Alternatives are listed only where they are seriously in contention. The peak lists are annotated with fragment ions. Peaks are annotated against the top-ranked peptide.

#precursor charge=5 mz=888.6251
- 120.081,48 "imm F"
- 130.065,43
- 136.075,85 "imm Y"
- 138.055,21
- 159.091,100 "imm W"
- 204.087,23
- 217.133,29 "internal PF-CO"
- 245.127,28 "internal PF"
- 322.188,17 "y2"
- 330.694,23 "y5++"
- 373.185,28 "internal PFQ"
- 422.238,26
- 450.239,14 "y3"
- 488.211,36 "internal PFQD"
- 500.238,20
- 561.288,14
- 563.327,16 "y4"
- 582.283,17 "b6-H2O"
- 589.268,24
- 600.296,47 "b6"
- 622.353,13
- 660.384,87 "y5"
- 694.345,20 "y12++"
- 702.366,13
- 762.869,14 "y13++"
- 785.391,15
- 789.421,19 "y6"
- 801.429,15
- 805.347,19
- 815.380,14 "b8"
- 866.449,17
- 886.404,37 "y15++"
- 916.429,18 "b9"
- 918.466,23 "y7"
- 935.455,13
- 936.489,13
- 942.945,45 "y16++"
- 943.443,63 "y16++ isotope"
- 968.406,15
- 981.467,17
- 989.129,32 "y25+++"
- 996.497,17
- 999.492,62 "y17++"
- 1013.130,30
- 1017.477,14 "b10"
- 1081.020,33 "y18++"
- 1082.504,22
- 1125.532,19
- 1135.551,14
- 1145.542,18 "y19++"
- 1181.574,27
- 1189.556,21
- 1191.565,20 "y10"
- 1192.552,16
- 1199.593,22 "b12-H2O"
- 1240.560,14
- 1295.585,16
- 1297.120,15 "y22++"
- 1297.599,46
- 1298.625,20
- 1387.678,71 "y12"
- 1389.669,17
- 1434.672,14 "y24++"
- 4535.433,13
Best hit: TGQEALSQTTISWAPFQDTSEYIISC[+57.0215]HPVGTDEEPLQFR
Confidence: 99%
Elemental formula: C195H292N50O67S | Error: +4.3 ppm | Matched intensity: 65% | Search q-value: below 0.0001 | Residues the ladder does not order: T1-L6, S7-Q8, I11-A14, F16-Q17, D18-S20, S25-C26, P28-V29, G30-D32, F38-R39
Probably mixed in: ANQQFLVYC[+57.0215]EIDGSGNGWTVFQK (3+), giving y3 422.238, b5 589.268, y5 622.353, b7 801.429

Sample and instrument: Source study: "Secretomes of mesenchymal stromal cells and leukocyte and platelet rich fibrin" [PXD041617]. The sample was taken from Homo sapiens. Conditioned media (48 h supplement-free culture or L-PRF), 3 kDa ultrafiltration, BCA assay, 10 µg protein trypsin digested; 0.5 µg peptides on Ultimate 3000 nano-LC with Orbitrap Exploris 480, label-free quantitation. Conditions of this sample: material: L-PRF conditioned medium; extract: conditioned medium, 3 kDa ultrafiltration. Protease used: trypsin. Fragmentation: HCD.